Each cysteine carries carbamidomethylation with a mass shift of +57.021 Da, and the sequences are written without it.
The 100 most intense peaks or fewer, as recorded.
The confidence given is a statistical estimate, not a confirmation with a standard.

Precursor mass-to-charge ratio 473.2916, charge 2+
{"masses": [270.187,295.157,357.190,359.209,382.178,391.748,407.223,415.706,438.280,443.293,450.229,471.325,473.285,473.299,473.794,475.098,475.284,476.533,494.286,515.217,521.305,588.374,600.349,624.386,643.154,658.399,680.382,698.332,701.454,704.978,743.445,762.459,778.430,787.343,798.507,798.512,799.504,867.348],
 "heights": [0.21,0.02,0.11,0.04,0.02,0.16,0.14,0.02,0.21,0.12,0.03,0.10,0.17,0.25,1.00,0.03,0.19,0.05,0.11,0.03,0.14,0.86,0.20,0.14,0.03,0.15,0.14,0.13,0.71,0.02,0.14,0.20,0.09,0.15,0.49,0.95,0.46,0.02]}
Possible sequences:
* FPLIEAKK, 99%
Elemental formula: C46H76N10O11
Calculated monoisotopic mass: 944.5695 Da
Matched intensity: 36%
Cleavages seen: 5 of 7
Neutral mass: 944.569 Da
Peaks accounted for: 475.284 = y(4), 588.374 = y(5), 600.349 = b(5), 701.454 = y(6), 798.507 = y(7), 799.504 = y(7) iso1

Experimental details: enzyme=trypsin. Recorded on Q Exactive.